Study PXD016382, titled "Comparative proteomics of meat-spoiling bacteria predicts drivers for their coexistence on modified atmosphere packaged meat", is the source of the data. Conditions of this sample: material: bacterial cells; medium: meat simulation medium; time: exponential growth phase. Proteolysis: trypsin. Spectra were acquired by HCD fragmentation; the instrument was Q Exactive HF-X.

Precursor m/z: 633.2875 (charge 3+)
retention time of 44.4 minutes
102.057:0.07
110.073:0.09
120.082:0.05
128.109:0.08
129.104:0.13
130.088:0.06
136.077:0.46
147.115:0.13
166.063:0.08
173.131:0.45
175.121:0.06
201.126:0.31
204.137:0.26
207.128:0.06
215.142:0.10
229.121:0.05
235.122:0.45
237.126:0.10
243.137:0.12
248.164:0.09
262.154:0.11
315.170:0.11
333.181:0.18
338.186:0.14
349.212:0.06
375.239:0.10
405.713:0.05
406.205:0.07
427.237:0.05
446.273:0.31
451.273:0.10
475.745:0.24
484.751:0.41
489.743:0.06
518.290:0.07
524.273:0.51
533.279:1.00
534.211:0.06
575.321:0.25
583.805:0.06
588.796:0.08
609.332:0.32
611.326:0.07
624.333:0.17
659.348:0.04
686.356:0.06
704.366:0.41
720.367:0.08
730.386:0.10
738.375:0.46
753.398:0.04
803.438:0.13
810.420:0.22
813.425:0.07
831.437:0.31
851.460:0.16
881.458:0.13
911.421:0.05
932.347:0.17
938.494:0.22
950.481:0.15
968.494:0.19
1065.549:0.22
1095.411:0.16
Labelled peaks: y1 +R at 175.121, y2 +S at 262.154, y3 +L at 375.239, y4 +A at 446.273, y5 +E at 575.321, y6 +E at 704.366, y7 +V at 803.438, b8 at 932.347, b9 +Y at 1095.411, y6-H2O at 686.356, a2 at 237.126, immonium E at 102.057, immonium H at 110.073, immonium Y at 136.077
Sequence: TYDNHDDAYVEEALSR
P(correct): 0.99
Competing matches: none
Chemical formula: C80H116N22O32
Bonds covered: 8 of 15
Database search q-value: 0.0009